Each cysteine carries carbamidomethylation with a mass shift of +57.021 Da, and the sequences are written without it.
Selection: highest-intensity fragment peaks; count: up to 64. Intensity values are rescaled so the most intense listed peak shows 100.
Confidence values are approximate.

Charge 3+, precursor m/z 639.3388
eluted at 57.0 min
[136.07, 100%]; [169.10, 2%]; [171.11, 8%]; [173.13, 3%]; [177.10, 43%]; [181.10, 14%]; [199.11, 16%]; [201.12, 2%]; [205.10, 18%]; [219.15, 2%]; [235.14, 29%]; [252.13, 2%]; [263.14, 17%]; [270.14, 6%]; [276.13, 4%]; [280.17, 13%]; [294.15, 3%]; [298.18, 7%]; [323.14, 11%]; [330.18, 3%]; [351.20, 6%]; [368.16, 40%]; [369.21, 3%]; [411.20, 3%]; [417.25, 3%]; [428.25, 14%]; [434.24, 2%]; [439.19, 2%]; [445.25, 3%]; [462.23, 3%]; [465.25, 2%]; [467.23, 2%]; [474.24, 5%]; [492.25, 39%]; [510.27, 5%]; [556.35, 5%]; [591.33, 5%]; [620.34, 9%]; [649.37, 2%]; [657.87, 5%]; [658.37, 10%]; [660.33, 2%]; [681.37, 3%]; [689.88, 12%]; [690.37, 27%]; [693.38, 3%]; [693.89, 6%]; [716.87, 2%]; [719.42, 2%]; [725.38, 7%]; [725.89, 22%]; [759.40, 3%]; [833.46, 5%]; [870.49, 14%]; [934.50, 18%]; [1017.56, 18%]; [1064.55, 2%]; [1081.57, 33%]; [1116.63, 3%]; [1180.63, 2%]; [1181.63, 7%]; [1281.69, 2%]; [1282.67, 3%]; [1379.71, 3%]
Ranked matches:
- GFYVAPTVFTNVKPTM[Oxidation]K - 99%
Mods: oxidation on M16 | Chemical formula: C90H138N20O24S | Theoretical neutral mass: 1914.9914 Da | Precursor error: +1.7 ppm | Bond coverage: 13 of 16 | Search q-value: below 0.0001 | Protein match: aldehyde dehydrogenase (NAD(+)) (SMACR_06449, A0A8S8ZH80) | Location: 426-442 | Protein's organism: Sordaria macrospora | Order taken from the database: G1-F2, P14-T15, M16-K17
Ions assigned: a2 at 177.10, b3 at 368.16, y4 at 492.25, y9 at 1081.57, b2 at 205.10, y8 at 934.50, y4-CH4SO at 428.25, int. PTV-H2O at 280.17, y12^2+ at 689.88, y5 at 620.34, int. PTV at 298.18, y13^2+ at 725.38, y6-H2O^2+ at 351.20, int. APT at 270.14, y7 at 833.46, y4-H2O at 474.24, y12-CH4SO^2+ at 657.87, y5-CH4SO at 556.35, y2-H2O at 276.13, y12-NH3^2+ at 681.37, y2 at 294.15, y10-CH4SO at 1116.63, int. PTVF at 445.25, int. VAPT at 369.21, int. VFTN at 462.23, b4 at 467.23, y13-NH3^2+ at 716.87, y10 at 1180.63, int. APT-H2O at 252.13, y6 at 719.42, int. PTVFTN at 660.33, y11 at 1281.69, y9-NH3 at 1064.55

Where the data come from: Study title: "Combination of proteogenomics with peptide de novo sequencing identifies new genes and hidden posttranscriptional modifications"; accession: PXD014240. Organism of origin: Sordaria macrospora. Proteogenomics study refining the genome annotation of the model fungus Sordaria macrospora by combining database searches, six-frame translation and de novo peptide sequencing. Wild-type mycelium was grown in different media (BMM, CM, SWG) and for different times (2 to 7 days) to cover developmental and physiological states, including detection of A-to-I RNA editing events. Sample details: strain: R19027 (wild type); genotype: wild type; genome: PRJNA391581; material: mycelium; time: 7 days; medium: BMM liquid medium; method: trypsin digestion, pH 8. The digestion used trypsin.